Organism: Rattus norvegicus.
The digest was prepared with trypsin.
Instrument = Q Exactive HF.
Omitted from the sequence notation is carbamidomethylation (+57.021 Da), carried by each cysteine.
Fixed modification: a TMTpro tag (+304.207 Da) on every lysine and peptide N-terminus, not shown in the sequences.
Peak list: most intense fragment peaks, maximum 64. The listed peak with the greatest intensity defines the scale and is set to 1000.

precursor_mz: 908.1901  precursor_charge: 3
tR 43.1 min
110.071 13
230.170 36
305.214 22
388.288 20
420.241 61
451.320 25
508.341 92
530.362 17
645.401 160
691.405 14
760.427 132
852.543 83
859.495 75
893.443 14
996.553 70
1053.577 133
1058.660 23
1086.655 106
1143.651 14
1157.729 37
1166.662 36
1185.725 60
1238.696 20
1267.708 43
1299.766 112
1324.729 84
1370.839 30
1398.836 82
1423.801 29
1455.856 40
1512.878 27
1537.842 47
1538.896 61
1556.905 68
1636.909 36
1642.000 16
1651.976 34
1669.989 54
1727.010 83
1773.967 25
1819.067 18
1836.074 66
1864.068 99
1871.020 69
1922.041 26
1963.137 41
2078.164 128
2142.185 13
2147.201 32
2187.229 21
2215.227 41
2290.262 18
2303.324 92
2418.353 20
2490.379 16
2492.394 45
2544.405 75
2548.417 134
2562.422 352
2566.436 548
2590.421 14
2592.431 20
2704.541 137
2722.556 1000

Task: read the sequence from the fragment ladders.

Precursor m/z 908.1901, charge 3+, neutral mass 2721.548 Da.

y fragments, read from the C-terminus, starting with one water and one proton (19.018):
y1 451.320: +432.302 = K(+304.21)
y2 508.341: +57.021 = G
y3 645.401: +137.060 = H
y4 760.427: +115.026 = D
y5 859.495: +99.068 = V
y6 996.553: +137.058 = H
y7 1053.577: +57.024 = G
y8 1166.662: +113.085 = L/I
y9 1267.708: +101.046 = T
y10 1324.729: +57.021 = G
y11 1423.801: +99.072 = V
y12 1537.842: +114.041 = N
y13 1636.909: +99.067 = V
y14 1773.967: +137.058 = H
y15 1871.020: +97.053 = P
y16 2303.324: +432.304 = K(+304.21)
Final y -> MH+: 419.23 = D with the terminal +304.21

b series, reading in from the N-terminus, initial value a proton (1.007):
b1 420.241: +419.234 = D with the terminal +304.21
b2 852.543: +432.302 = K(+304.21)
b4 1086.655: +234.112 = possibly A + Y, or F + S, or H + P
b5 1185.725: +99.070 = V
b6 1299.766: +114.041 = N
b7 1398.836: +99.070 = V
b8 1455.856: +57.020 = G
b9 1556.905: +101.049 = T
b10 1669.989: +113.084 = L/I
b11 1727.010: +57.021 = G
b12 1864.068: +137.058 = H
b13 1963.137: +99.069 = V
b14 2078.164: +115.027 = D
b15 2215.227: +137.063 = H
Beyond the last b ion, up to the whole peptide (MH+, less water): 489.32 = possibly G + K(+304.21)

Calculated mass 2721.550 Da; matched peptide DKPHVNVGTIGHVDHGK. Caveat: nothing in these steps tells L from I.

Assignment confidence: high
Fragment matches: imm H = 110.071, tag ion = 305.214, b1 = 420.241, y1 = 451.320, y2 = 508.341, internal KP = 530.362, y3 = 645.401, b7-NH3(2+) = 691.405, y4 = 760.427, b2 = 852.543, y5 = 859.495, y6 = 996.553, y7 = 1053.577, a4 = 1058.660, b4 = 1086.655, y16-NH3(2+) = 1143.651, a5 = 1157.729, y8 = 1166.662, b5 = 1185.725, y9 = 1267.708, b6 = 1299.766, y10 = 1324.729, a7 = 1370.839, b7 = 1398.836, y11 = 1423.801, b8 = 1455.856, y12 = 1537.842, b9-H2O = 1538.896, b9 = 1556.905, y13 = 1636.909, a10 = 1642.000, b10-H2O = 1651.976, b10 = 1669.989, b11 = 1727.010, y14 = 1773.967, a12 = 1836.074, b12 = 1864.068, y15 = 1871.020, b13 = 1963.137, b14 = 2078.164, a15 = 2187.229, b15 = 2215.227, y16 = 2303.324, parent = 2722.556